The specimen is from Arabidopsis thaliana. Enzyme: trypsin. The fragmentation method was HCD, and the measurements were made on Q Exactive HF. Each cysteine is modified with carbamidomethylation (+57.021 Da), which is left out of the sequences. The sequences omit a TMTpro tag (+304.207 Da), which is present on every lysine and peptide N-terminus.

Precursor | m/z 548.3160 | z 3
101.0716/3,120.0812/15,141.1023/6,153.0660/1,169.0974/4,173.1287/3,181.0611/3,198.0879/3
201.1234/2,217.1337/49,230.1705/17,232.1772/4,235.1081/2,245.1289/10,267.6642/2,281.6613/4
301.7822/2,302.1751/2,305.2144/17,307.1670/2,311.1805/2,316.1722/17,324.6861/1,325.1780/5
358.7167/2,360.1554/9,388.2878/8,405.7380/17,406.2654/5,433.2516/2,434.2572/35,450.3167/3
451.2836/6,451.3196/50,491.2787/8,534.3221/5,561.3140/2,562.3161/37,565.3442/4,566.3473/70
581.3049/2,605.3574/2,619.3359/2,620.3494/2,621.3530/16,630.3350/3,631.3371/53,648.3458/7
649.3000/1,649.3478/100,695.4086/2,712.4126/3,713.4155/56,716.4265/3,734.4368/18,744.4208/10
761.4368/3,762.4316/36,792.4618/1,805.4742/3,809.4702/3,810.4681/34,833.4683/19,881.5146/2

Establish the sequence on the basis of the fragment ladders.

The precursor sits at m/z 548.3160 with charge 3+, so the neutral mass is 1641.926 Da.

y fragments, read from the C-terminus, starting with one water and one proton (19.018):
y1 451.3196: +432.3018 = K(+304.21)
y2 566.3473: +115.0277 = D
y3 713.4155: +147.0682 = F
y4 810.4681: +97.0526 = P
MH+ exceeds the last y ion by 832.47, corresponding to an open gap

The b ladder begins at 1.007 (a proton) and is read from the N-terminus:
b1 434.2572: +433.2499 = E with the terminal +304.21
b2 562.3161: +128.0589 = Q
b3 649.3478: +87.0317 = S
b4 762.4316: +113.0838 = L/I
b5 833.4683: +71.0367 = A

This spectrum was matched to EQSLAPFDK, which has a computed mass of 1641.922 Da. Caveat: nothing in these steps tells L from I.

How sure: secure, 99%
Fragment matches:
m/z 101.0716: immonium Q
m/z 120.0812: immonium F
m/z 141.1023: internal AP-CO
m/z 169.0974: internal AP
m/z 173.1287: internal SL-CO
m/z 201.1234: internal SL
m/z 217.1337: internal PF-CO
m/z 245.1289: internal PF
m/z 305.2144: whole tag
m/z 360.1554: internal PFD
m/z 405.7380: y4^2
m/z 406.2654: a1
m/z 434.2572: b1
m/z 451.3196: y1
m/z 534.3221: a2
m/z 562.3161: b2
m/z 566.3473: y2
m/z 621.3530: a3
m/z 631.3371: b3-H2O
m/z 649.3478: b3
m/z 695.4086: y3-H2O
m/z 713.4155: y3
m/z 734.4368: a4
m/z 744.4208: b4-H2O
m/z 762.4316: b4
m/z 792.4618: y4-H2O
m/z 805.4742: a5
m/z 810.4681: y4
m/z 833.4683: b5